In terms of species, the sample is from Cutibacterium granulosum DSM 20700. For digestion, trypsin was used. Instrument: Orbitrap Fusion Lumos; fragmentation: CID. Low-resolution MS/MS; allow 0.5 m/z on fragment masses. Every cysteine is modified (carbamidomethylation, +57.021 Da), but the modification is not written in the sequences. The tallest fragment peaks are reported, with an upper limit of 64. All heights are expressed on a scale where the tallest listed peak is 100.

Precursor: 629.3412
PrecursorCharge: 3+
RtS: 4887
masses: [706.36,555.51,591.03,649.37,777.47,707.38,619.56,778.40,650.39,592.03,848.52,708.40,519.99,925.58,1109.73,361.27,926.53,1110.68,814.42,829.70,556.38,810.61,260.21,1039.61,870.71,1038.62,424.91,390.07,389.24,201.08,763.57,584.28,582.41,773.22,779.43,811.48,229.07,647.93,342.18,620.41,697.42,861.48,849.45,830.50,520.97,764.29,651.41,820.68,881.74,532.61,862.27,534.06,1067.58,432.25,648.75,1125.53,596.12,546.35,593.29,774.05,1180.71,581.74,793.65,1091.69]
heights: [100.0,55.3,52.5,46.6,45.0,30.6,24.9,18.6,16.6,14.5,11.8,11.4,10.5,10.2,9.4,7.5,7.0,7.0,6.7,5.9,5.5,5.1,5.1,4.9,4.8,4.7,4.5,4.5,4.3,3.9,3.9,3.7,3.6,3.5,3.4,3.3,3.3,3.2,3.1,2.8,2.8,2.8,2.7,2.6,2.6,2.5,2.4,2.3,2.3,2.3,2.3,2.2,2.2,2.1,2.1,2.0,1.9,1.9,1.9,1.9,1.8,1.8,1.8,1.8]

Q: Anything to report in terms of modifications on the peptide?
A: None.

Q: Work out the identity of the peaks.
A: 260.21 y2+ +LK | 361.27 y3+ +T | 432.25 y4+ +A | 649.37 y6+ +GC | 706.36 y7+ +G | 777.47 y8+ +A | 389.24 y8++ | 848.52 y9+ +A | 424.91 y9++ | 829.70 y16++ | 229.07 b2+ +DL | 342.18 b3+ +L | 584.28 b5+ +NQ | 697.42 b6+ +L | 810.61 b7+ +L | 925.58 b8+ +D | 1038.62 b9+ +L | 519.99 b9++ | 1109.73 b10+ +A | 555.51 b10++ | 1180.71 b11+ +A | 591.03 b11++ | 619.56 b12++ +G | 647.93 b13++ +G | 763.57 b15++ +CA | 861.48 b17-H2O++ | 201.08 a2+ | 650.39 y6+ 13C | 707.38 y7+ 13C | 778.40 y8+ 13C | 811.48 b7+ 13C | 849.45 y9+ 13C | 926.53 b8+ 13C | 1110.68 b10+ 13C

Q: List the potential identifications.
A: DLLNQLLDLAAGGCATLK [0.99]

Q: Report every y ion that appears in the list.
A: y2, y3, y4, y6, y7, y8, y9 and y16.